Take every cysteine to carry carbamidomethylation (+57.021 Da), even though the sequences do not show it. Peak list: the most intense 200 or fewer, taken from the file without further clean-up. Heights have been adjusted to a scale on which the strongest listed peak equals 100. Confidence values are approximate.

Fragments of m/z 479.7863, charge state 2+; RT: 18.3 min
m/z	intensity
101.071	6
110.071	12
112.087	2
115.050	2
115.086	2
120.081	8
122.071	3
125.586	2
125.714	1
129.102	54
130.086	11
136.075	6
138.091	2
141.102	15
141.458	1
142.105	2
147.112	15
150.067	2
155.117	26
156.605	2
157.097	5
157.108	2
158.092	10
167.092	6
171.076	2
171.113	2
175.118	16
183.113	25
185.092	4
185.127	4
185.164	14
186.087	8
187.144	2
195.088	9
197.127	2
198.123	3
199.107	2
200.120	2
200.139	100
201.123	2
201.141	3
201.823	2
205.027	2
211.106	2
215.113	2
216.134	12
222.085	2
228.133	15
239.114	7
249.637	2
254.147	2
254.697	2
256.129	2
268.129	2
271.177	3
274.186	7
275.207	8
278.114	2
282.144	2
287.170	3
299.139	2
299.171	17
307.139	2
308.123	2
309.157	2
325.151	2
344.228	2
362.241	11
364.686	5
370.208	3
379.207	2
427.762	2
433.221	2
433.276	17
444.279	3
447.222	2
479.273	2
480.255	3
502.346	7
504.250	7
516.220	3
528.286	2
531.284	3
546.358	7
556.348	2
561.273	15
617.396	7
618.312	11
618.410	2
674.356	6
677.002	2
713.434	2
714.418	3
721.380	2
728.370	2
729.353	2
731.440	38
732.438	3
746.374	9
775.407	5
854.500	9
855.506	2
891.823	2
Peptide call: NINALASKK
Confidence in the match: high
PTMs: none; Monoisotopic mass: 957.5607 Da; Error: -2.8 ppm; Share of listed intensity explained: 46%; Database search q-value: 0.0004; Species: Homo sapiens; Observed mass: 957.558 Da; Stretches of unproven order: N1-I2
Peaks accounted for: 200.139 a2, 129.102 y1-H2O, 731.440 y7, 299.171 int(INA), 433.276 y4, 147.112 y1, 228.133 b2, 130.086 y1-NH3, 362.241 y3, 275.207 y2, 617.396 y6, 546.358 y5, 714.418 y7-NH3, 732.438 y7 13C, 287.170 int(ASK), 370.208 int(NALA), 201.141 a2 13C, 211.106 b2-NH3, 713.434 y7-H2O, 344.228 y3-H2O, 325.151 b3-NH3

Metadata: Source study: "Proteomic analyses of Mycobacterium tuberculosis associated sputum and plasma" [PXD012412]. Species in the dataset: Mycobacterium tuberculosis and Homo sapiens. Proteins were subjected to digestion with trypsin. Acquisition details: instrument Q Exactive, fragmentation HCD.